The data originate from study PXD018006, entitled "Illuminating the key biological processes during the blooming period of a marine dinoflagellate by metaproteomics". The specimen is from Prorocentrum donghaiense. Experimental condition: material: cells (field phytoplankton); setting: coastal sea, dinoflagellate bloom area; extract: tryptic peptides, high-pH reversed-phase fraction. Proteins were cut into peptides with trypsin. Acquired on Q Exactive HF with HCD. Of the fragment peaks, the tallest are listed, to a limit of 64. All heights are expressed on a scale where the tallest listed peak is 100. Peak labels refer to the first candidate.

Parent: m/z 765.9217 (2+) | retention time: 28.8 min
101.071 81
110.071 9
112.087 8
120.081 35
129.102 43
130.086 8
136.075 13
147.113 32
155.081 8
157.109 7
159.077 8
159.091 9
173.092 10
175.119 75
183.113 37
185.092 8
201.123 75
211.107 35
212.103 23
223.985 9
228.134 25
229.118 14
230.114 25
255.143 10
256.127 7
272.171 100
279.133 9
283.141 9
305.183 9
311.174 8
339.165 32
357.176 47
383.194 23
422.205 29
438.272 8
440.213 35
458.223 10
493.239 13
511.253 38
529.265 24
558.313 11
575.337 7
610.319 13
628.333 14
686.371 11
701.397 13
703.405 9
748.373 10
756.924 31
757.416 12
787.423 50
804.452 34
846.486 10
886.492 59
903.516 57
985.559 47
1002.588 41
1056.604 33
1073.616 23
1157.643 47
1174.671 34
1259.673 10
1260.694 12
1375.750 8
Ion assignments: {"175.12": "y1", "272.17": "y2", "575.34": "y4", "703.41": "y5", "804.45": "y6", "903.52": "y7", "1002.59": "y8", "1073.62": "y9", "1174.67": "y10", "701.40": "y12++", "229.12": "b2", "357.18": "b3", "458.22": "b4", "529.27": "b5", "628.33": "b6", "1259.67": "b11", "157.11": "y1-H2O", "255.14": "y2-NH3", "558.31": "y4-NH3", "686.37": "y5-NH3", "787.42": "y6-NH3", "886.49": "y7-NH3", "985.56": "y8-NH3", "1056.60": "y9-NH3", "1157.64": "y10-NH3", "211.11": "b2-H2O", "339.17": "b3-H2O", "440.21": "b4-H2O", "511.25": "b5-H2O", "610.32": "b6-H2O", "201.12": "a2", "756.92": "p-H2O++", "757.42": "p-NH3++", "155.08": "int(TA-H2O)", "173.09": "int(TA)", "212.10": "int(QT-H2O)", "228.13": "int(VQ)", "230.11": "int(QT)", "101.07": "immonium Q", "112.09": "immonium R-NH3", "120.08": "immonium F"}
Likeliest peptide: EVQTAVVTQFRPR
Est. probability: 99%
PTMs: none
Formula: C67H111N21O20
Mass error: -1.7 ppm
Cleavages seen: 11 of 12
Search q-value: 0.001
Protein match: Uncharacterized protein (PCOR1329_LOCUS32315, A0ABN9ST08)
Residues whose order the peaks leave open: F10-R11